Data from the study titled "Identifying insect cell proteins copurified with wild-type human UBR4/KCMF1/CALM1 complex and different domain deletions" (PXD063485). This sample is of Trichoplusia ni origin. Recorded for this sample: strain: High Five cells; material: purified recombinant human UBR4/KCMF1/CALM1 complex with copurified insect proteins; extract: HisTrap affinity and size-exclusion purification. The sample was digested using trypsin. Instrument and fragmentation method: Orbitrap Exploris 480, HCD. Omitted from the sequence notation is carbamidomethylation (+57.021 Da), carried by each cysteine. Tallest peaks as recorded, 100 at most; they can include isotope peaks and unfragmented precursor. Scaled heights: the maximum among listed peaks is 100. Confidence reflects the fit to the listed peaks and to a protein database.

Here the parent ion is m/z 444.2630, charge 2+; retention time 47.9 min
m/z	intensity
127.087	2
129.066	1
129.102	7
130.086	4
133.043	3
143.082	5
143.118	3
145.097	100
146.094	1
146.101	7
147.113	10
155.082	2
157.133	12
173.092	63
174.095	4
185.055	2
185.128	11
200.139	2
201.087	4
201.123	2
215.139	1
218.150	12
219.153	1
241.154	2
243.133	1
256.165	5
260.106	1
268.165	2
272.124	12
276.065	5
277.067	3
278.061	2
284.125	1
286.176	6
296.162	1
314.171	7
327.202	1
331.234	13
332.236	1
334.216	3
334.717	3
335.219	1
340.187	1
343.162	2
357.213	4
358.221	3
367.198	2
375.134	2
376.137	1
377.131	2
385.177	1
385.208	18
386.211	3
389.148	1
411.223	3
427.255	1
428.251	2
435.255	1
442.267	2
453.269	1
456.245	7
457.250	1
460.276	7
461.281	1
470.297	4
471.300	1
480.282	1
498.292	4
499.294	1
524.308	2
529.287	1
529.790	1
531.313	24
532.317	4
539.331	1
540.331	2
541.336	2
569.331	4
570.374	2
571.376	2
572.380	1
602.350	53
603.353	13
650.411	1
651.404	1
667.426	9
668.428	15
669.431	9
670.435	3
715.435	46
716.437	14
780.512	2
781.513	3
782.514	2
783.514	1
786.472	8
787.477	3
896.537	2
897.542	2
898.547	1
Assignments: y1-H2O at 129.102; y1-NH3 at 130.086; internal AA at 143.082; a2 at 145.097; a2 13C at 146.101; y1 at 147.113; b2-H2O at 155.082; internal AL-CO at 157.133; b2 at 173.092; b2 13C at 174.095; internal AL at 185.128; y2-H2O at 200.139; internal AE at 201.087; y2-NH3 at 201.123; internal EL-CO at 215.139; y2 at 218.150; y2 13C at 219.153; internal EL at 243.133; internal ALA at 256.165; b3-H2O at 268.165; internal AAE at 272.124; b3 at 286.176; internal AEL-H2O at 296.162; internal AEL at 314.171; internal ALAA at 327.202; y3 at 331.234; y3 13C at 332.236; b4 at 357.213; internal LAAE at 385.208; internal LAAE 13C at 386.211; b5 at 428.251; precursor-H2O(2+) at 435.255; y4-H2O at 442.267; y4 at 460.276; y4 13C at 461.281; y5 at 531.313; y5 13C at 532.317; y6 at 602.350; y6 13C at 603.353; y7 at 715.435; y7 13C at 716.437; y8 at 786.472; y8 13C at 787.477
Rank 1: TALAAELAK (very high)
PTMs: none; Explained intensity: 78%; Cleavages seen: 8 of 8; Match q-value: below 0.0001; Taxon: Trichoplusia ni; Residues the ladder does not order: none